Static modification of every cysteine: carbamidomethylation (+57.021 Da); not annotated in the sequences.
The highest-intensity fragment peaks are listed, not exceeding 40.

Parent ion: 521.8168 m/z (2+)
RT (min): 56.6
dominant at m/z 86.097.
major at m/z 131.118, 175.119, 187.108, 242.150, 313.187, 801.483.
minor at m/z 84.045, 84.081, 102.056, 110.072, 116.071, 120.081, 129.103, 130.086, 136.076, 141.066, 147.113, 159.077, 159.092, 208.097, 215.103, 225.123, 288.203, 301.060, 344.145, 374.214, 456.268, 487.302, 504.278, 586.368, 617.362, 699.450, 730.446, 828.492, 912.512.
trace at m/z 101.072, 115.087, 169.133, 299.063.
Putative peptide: LQALISEIR
Confidence in the match: 99%
Modified residues: none
Formula: C46H83N13O14
Monoisotopic mass: 1041.6182 Da
Error: +0.8 ppm
Taxon: Myxococcus xanthus
Observed mass: 1041.619 Da
Stretches of unproven order: L1-Q2, S6-E7
Peak identities: immonium L/I at 86.097, y7 at 801.483, b2 at 242.150, y1 at 175.119, b3 at 313.187, y5 at 617.362, y4 at 504.278, y6 at 730.446, y2 at 288.203, b2-NH3 at 225.123, y8-NH3 at 912.512, immonium E-H2O at 84.045, immonium E at 102.056, y8-H2O++ at 456.268, immonium Q at 101.072

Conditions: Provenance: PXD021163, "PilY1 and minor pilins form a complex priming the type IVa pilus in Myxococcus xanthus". Sample source (organism): Myxococcus xanthus DK 1622. Sample details: strain: DK1622 derivative. The proteins were cleaved with trypsin. Acquisition instrument: Q Exactive.